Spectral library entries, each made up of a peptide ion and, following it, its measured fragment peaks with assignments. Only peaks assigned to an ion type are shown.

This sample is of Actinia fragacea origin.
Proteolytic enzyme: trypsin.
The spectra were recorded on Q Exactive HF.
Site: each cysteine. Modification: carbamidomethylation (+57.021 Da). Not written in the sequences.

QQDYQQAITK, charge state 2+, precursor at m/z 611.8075
101.071 40 (a1)
129.102 67 (y1-H2O)
130.086 37 (y1-NH3)
136.075 100 (immonium Y)
147.112 62 (y1)
230.149 22 (y2-H2O)
239.113 19 (b2-H2O)
240.097 63 (b2-NH3)
248.160 97 (y2)
257.124 20 (b2)
354.139 16 (b3-H2O)
355.123 58 (b3-NH3)
361.243 26 (y3)
432.280 30 (y4)
543.312 13 (y5-NH3)
560.339 34 (y5)
602.799 58 (precursor-H2O++)
645.259 15 (b5-H2O)
671.367 26 (y6-NH3)
688.396 40 (y6)
773.318 29 (b6-H2O)
844.353 40 (b7-H2O)
851.460 23 (y7)
957.435 16 (b8-H2O)
966.484 46 (y8)
Probability correct: 0.99

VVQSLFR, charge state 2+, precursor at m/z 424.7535
101.071 16 (immonium Q)
120.080 60 (immonium F)
171.148 81 (a2)
173.128 8 (int SL-CO)
175.118 27 (y1)
183.112 7 (int SL-H2O)
199.143 15 (b2)
201.123 16 (int SL)
305.159 6 (y2-NH3)
310.175 8 (b3-NH3)
316.678 16 (y5-H2O++)
322.186 10 (y2)
522.302 43 (y4)
632.348 18 (y5-H2O)
633.330 18 (y5-NH3)
650.359 100 (y5)
749.427 20 (y6)
Probability correct: 0.99

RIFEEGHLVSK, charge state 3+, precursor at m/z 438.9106
102.055 30 (immonium E)
110.071 84 (immonium H)
120.080 36 (immonium F)
127.086 12 (b2-NH3++)
129.102 100 (y1-H2O)
130.086 46 (y1-NH3)
147.112 57 (y1)
215.138 19 (y4-NH3++)
216.133 13 (y2-H2O)
234.144 42 (y2)
270.191 16 (b2)
292.180 12 (y5++)
320.691 12 (y6++)
333.212 16 (y3)
417.259 17 (b3)
432.906 12 (precursor-H2O+++)
435.215 85 (b7++)
446.295 19 (y4)
491.756 25 (b8++)
541.289 12 (b9++)
546.301 31 (b4)
576.299 11 (b10-NH3++)
732.363 67 (b6)
869.421 25 (b7)
Probability correct: 0.99